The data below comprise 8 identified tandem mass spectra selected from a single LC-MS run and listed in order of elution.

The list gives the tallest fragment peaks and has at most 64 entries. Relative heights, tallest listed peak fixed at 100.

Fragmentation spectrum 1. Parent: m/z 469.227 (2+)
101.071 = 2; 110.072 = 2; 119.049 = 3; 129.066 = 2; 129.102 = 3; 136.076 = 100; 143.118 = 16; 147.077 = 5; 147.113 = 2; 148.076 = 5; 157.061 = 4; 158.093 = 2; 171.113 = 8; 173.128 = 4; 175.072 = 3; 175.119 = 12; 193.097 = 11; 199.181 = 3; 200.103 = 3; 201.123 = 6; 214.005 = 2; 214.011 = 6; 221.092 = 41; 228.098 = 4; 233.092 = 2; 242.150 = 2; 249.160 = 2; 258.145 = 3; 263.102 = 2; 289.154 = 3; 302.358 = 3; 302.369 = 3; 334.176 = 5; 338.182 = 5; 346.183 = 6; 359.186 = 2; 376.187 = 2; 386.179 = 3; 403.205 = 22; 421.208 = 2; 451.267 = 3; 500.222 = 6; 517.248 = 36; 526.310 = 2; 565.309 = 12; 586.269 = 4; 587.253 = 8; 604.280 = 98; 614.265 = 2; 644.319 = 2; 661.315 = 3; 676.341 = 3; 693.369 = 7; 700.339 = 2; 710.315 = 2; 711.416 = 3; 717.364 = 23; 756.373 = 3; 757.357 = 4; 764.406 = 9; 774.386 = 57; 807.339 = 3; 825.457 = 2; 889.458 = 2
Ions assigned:
175.119,y1 +R
346.183,y3 +GN
403.205,y4 +G
517.248,y5 +N
604.280,y6 +S
717.364,y7 +L
359.186,y7(2+)
774.386,y8 +G
221.092,b2 +YG
334.176,b3 +L
421.208,b4 +S
158.093,y1-NH3
386.179,y4-NH3
500.222,y5-NH3
586.269,y6-H2O
587.253,y6-NH3
700.339,y7-NH3
756.373,y8-H2O
757.357,y8-NH3
193.097,a2
143.118,internal-GL-CO
171.113,internal-GL
173.128,internal-LS-CO
201.123,internal-LS
258.145,internal-GLS
136.076,imm. Y
Proposed peptide: YGLSNGGNR
Confidence: near certain, 99%

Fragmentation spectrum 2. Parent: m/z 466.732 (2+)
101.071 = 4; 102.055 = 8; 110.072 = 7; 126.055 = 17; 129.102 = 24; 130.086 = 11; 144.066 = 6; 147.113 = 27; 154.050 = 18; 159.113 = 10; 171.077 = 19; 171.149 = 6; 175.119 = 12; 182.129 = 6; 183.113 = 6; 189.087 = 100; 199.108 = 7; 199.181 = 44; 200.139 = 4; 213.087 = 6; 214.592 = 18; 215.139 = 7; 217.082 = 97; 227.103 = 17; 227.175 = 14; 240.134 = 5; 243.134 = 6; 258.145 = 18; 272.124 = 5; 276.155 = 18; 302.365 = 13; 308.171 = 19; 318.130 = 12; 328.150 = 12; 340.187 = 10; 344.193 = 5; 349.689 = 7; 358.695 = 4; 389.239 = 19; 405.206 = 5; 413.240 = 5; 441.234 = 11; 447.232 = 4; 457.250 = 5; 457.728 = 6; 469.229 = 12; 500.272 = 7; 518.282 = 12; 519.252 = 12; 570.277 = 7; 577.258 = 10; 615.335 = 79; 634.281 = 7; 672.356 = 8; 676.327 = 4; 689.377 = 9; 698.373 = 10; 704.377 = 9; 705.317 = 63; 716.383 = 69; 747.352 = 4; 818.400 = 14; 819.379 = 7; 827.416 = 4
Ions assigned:
147.113,y1 +K
276.155,y2 +E
389.239,y3 +I
518.282,y4 +E
615.335,y5 +P
308.171,y5(2+)
716.383,y6 +T
358.695,y6(2+)
217.082,b2 +SE
318.130,b3 +T
129.102,y1-H2O
130.086,y1-NH3
258.145,y2-H2O
500.272,y4-H2O
698.373,y6-H2O
349.689,y6-H2O(2+)
827.416,y7-H2O
189.087,a2
457.728,precursor-H2O(2+)
199.108,internal-TP
215.139,internal-EI-CO
227.103,internal-PE
243.134,internal-EI
328.150,internal-ETP
340.187,internal-PEI
441.234,internal-TPEI
469.229,internal-PEIE
102.055,imm. E
Proposed peptide: SETPEIEK
Confidence: near certain, 99%

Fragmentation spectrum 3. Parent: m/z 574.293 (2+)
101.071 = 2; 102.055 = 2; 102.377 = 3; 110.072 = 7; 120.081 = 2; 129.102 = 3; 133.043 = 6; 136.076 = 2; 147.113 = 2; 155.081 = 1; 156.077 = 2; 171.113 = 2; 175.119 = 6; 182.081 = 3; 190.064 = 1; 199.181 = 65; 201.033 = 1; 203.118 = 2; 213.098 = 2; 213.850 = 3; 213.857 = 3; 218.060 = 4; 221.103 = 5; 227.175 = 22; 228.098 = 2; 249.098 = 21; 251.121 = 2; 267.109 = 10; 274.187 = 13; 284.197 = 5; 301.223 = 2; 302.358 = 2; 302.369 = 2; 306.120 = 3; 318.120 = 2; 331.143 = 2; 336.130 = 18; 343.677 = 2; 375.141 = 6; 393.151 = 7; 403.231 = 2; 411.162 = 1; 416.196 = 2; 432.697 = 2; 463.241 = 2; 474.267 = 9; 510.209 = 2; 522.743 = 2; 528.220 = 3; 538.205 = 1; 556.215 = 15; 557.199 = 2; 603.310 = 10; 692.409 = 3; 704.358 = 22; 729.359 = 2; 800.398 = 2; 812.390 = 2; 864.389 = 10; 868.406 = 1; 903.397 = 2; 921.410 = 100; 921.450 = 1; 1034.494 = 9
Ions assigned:
175.119,y1 +R
274.187,y2 +V
403.231,y3 +E
474.267,y4 +A
603.310,y5 +E
704.358,y6 +T
864.389,y7 +C(cam)
432.697,y7(2+)
921.410,y8 +G
1034.494,y9 +L
227.175,b2 +LL
284.197,b3 +G
343.677,y6-H2O(2+)
903.397,y8-H2O
199.181,a2
171.113,internal-LG
190.064,internal-GC(cam)-CO
218.060,internal-GC(cam)
331.143,internal-LGC(cam)
102.055,imm. E
133.043,imm. C(cam)
Proposed peptide: LLGC(cam)TEAEVR
Confidence: near certain, 99%

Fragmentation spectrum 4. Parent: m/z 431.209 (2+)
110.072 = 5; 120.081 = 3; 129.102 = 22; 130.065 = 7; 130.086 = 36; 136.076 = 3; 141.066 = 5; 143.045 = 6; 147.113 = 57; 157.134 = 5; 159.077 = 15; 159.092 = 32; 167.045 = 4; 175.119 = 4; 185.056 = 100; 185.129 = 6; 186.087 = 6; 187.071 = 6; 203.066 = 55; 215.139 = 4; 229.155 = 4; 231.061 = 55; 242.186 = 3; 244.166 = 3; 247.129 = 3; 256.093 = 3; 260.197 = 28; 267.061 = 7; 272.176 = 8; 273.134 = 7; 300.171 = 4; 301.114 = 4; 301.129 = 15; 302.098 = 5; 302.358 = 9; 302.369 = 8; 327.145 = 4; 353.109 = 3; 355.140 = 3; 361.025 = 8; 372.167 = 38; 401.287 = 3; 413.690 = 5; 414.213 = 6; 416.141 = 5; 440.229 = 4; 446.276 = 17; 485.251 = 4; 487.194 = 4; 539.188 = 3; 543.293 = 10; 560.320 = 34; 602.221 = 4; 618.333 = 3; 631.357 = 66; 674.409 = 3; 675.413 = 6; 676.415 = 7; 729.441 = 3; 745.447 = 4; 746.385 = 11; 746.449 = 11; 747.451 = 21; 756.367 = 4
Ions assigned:
147.113,y1 +K
260.197,y2 +I
446.276,y3 +W
560.320,y4 +N
631.357,y5 +A
746.385,y6 +D
231.061,b2 +DD
302.098,b3 +A
416.141,b4 +N
602.221,b5 +W
129.102,y1-H2O
130.086,y1-NH3
242.186,y2-H2O
543.293,y4-NH3
203.066,a2
159.077,internal-DA-CO
186.087,internal-AN
187.071,internal-DA
272.176,internal-WI-CO
273.134,internal-NW-CO
300.171,internal-WI
301.114,internal-DAN
301.129,internal-NW
372.167,internal-ANW
414.213,internal-NWI
485.251,internal-ANWI
487.194,internal-DANW
159.092,imm. W
Proposed peptide: DDANWIK
Confidence: near certain, 99%

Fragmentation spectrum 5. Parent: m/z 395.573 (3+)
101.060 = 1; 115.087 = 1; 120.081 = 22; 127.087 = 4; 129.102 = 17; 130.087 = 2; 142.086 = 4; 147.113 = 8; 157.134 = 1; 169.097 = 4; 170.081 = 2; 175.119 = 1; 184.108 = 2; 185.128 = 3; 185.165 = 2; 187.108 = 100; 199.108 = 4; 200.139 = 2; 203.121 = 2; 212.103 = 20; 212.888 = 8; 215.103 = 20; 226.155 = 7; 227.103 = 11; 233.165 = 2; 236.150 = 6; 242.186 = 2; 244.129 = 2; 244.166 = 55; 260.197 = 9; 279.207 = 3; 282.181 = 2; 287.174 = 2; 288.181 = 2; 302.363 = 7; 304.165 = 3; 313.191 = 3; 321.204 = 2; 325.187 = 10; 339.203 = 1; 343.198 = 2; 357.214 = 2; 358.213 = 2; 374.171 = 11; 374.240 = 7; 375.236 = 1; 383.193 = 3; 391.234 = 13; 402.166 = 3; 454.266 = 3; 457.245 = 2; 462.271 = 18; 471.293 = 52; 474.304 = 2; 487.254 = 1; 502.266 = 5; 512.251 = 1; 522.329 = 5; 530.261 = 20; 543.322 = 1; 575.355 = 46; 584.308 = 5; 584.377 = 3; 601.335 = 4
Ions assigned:
147.113,y1 +K
260.197,y2 +L
374.240,y3 +N
471.293,y4 +P
236.150,y4(2+)
584.377,y5 +L
543.322,y9(2+)
454.266,b4
601.335,b5 +F
129.102,y1-H2O
130.087,y1-NH3
242.186,y2-H2O
357.214,y3-NH3
584.308,b5-NH3
325.187,internal-LPN
358.213,internal-FLP
374.171,internal-PEF
487.254,internal-PEFL
502.266,internal-KPEF
120.081,imm. F
Proposed peptide: VKPEFLPNLK
Confidence: near certain, 99%

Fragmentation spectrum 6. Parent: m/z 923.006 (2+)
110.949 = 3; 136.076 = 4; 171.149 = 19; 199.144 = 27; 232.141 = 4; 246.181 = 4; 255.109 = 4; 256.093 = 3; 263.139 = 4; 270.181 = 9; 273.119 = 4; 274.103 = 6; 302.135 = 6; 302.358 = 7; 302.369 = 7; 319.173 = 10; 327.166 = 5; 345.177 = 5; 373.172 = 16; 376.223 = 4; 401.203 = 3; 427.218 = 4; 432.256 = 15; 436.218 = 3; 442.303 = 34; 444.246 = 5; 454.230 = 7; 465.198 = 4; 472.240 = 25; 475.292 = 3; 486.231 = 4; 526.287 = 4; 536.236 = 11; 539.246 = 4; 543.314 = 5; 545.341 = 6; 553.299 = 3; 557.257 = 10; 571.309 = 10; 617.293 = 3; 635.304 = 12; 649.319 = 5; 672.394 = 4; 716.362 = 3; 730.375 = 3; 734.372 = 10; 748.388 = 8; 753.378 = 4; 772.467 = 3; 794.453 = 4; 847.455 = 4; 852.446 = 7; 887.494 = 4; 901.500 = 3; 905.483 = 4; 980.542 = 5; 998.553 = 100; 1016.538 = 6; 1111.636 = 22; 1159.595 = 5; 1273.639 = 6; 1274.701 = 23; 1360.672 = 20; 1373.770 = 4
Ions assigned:
246.181,y2 +VK
442.303,y4 +PV
672.394,y6 +TE
901.500,y8 +TQ
998.553,y9 +P
1111.636,y10 +I
1274.701,y11 +Y
1373.770,y12 +V
199.144,b2 +VV
270.181,b3 +A
472.240,b5 +SD
571.309,b6 +V
734.372,b7 +Y
847.455,b8 +I
980.542,y9-H2O
454.230,b5-H2O
553.299,b6-H2O
716.362,b7-H2O
171.149,a2
444.246,a5
543.314,a6
256.093,internal-ASD-H2O
263.139,internal-VY
274.103,internal-ASD
302.135,internal-SDV
327.166,internal-PTQ
373.172,internal-VASD
376.223,internal-VYI
427.218,internal-TEPV
465.198,internal-SDVY
557.257,internal-PTQTE
136.076,imm. Y
Proposed peptide: VVASDVYIPTQTEPVVK
Confidence: near certain, 99%

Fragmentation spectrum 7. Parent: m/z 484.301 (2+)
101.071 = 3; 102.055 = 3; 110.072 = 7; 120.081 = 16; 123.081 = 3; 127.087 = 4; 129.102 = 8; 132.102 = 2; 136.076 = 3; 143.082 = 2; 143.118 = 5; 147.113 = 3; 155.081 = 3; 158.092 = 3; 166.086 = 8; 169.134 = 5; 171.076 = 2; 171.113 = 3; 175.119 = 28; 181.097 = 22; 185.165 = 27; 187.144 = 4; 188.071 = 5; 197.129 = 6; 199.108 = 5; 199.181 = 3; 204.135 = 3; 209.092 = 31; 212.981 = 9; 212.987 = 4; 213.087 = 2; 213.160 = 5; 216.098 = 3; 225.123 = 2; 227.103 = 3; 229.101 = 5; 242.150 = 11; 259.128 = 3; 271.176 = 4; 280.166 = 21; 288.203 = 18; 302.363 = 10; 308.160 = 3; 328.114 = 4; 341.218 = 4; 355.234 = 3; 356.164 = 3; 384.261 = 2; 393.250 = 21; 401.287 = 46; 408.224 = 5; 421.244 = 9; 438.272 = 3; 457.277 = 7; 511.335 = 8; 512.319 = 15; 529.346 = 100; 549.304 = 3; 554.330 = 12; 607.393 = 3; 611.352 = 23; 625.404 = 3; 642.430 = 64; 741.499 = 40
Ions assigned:
175.119,y1 +R
288.203,y2 +L
401.287,y3 +L
529.346,y4 +Q
642.430,y5 +I
741.499,y6 +V
227.103,b2 +EP
158.092,y1-NH3
271.176,y2-NH3
384.261,y3-NH3
511.335,y4-H2O
512.319,y4-NH3
625.404,y5-NH3
209.092,b2-H2O
308.160,b3-H2O
421.244,b4-H2O
549.304,b5-H2O
102.055,a1
199.108,a2
169.134,internal-PV-CO
185.165,internal-VI-CO
197.129,internal-PV
213.160,internal-VI
242.150,internal-IQ
341.218,internal-VIQ
355.234,internal-IQL
438.272,internal-PVIQ
101.071,imm. Q
Proposed peptide: EPVIQLLR
Confidence: near certain, 99%

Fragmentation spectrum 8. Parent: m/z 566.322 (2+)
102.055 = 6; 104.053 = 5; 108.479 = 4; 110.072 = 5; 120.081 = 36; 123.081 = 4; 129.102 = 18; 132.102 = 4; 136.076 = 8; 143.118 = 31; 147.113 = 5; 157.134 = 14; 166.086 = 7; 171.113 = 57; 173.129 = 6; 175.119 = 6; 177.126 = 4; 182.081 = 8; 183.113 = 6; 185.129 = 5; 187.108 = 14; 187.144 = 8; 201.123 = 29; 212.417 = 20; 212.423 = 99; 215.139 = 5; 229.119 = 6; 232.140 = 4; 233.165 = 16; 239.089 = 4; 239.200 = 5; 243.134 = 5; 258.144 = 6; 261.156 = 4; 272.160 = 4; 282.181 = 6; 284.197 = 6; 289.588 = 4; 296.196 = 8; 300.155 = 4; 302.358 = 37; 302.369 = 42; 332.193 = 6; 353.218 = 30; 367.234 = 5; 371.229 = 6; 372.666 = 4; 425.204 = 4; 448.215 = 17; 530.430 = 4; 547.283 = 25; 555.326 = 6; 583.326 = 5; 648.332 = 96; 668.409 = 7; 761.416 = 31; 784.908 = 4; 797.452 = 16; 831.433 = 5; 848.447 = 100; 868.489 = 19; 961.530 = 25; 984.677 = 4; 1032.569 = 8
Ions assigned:
175.119,y1 +R
232.140,y2 +G
448.215,y4 +SE
547.283,y5 +V
648.332,y6 +T
761.416,y7 +I
848.447,y8 +S
961.530,y9 +I
1032.569,y10 +A
171.113,b2 +VA
284.197,b3 +I
371.229,b4 +S
353.218,b4-H2O
143.118,a2
157.134,internal-AI-CO
173.129,internal-IS-CO
183.113,internal-IS-H2O
185.129,internal-AI
187.108,internal-VS
187.144,internal-IT-CO
201.123,internal-IS
215.139,internal-IT
272.160,internal-AIS
102.055,imm. E
Proposed peptide: VAISITVSEGR
Confidence: near certain, 99%

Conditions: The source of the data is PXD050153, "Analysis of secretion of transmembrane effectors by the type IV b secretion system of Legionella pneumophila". Organism: Legionella pneumophila. Cleaved with trypsin. Spectra were acquired by HCD fragmentation; the instrument was Q Exactive.